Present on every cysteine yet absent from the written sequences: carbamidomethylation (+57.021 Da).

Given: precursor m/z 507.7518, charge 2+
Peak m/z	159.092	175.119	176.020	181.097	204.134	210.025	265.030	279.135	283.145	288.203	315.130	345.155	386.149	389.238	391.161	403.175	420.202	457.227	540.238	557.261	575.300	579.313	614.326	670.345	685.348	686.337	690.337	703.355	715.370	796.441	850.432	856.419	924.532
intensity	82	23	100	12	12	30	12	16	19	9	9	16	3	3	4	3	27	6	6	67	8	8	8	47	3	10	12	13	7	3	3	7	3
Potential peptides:
* TGWLHNMR: very strong
PTMs: none; Formula: C44H67N15O11S; Mass error: +2.5 ppm; Share of listed intensity explained: 51%; Backbone bonds with an ion: 6 of 7; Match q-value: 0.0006; Source protein: Antithrombin-III (antithrombin, Q9PTA8); Protein positions: 325-332; Taxon: Salmo salar
Fragment ions: 159.092 = imm W, 175.119 = y1, 279.135 = y4^2+, 345.155 = b3, 403.175 = y3-NH3, 420.202 = y3, 457.227 = y7^2+, 540.238 = y4-NH3, 557.261 = y4, 670.345 = y5, 856.419 = y6

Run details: Sample species: Salmo salar. Sample details: material: blood plasma. Protease for the digest: trypsin. The measurements were made on Q Exactive.